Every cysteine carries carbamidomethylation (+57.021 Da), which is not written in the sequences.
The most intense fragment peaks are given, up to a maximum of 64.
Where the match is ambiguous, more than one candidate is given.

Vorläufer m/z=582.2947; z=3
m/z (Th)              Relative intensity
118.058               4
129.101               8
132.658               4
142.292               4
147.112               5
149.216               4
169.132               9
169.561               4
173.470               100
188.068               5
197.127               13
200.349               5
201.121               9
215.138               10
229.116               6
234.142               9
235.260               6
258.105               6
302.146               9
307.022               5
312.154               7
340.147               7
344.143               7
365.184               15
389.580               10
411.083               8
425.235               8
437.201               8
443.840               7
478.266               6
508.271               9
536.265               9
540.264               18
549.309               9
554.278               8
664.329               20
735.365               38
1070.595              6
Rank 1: EIDPVLDDIADAIMSK
Probability: 0.99
Runners-up: -
Modifications: none
Calculated mass: 1743.8601 Da
Error: +1.3 ppm
Precursor neutral mass: 1743.862 Da
Order taken from the database: E1-V5, L6-I9, D11-A12
Peak assignments: y1 = 147.112 | y2 = 234.142 | y3 = 365.184 | y4 = 478.266 | y6 = 664.329 | y7 = 735.365 | b5 = 554.278 | y1-H2O = 129.101 | b3-H2O = 340.147 | b4-H2O = 437.201 | b5-H2O = 536.265 | a2 = 215.138 | internal ADA = 258.105 | internal DPV = 312.154 | internal LDD = 344.143 | internal IDPV = 425.235 | internal PVLDD = 540.264

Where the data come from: Taxonomy: Labeo rohita. Sample details: material: intestine tissue; treatment: vehicle (PBS injection); time: 48 hours post infection. Cleaved with trypsin. The instrument in this experiment was Orbitrap Fusion; ions were fragmented by HCD.